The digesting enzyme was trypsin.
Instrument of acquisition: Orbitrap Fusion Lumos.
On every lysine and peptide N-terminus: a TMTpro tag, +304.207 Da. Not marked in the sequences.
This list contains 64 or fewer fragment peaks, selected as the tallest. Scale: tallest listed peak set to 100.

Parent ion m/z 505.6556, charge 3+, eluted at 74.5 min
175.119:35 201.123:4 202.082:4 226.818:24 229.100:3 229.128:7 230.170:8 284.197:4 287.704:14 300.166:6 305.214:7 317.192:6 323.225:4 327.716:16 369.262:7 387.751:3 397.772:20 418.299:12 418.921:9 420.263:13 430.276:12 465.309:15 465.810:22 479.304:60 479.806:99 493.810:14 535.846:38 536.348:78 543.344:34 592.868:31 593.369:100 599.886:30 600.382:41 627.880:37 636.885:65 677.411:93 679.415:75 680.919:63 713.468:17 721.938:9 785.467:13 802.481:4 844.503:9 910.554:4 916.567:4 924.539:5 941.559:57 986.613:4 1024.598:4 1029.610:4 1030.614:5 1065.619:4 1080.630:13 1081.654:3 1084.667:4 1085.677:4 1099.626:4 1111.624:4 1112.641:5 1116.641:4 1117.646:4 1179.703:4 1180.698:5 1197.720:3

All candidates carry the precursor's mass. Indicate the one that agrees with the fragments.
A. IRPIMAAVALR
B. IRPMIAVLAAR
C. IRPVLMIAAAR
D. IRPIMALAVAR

The answer is B. b and y ions matched in the spectrum: 8 for A, 14 for B, 7 for C and 8 for D.

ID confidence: secure
Fragment matches: 175.119 (y1), 229.128 (y2-NH3), 284.197 (int(IAV)), 287.704 (b2²⁺), 300.166 (y3-NH3), 305.214 (intact tag), 317.192 (y3), 327.716 (b3-NH3²⁺), 418.299 (b1), 430.276 (y4), 493.810 (b6²⁺), 543.344 (b7²⁺), 599.886 (b8²⁺), 600.382 (y6), 713.468 (y7), 785.467 (b4-NH3), 844.503 (y8), 924.539 (y9-NH3), 941.559 (y9), 986.613 (b6), 1080.630 (y10-NH3), 1085.677 (b7)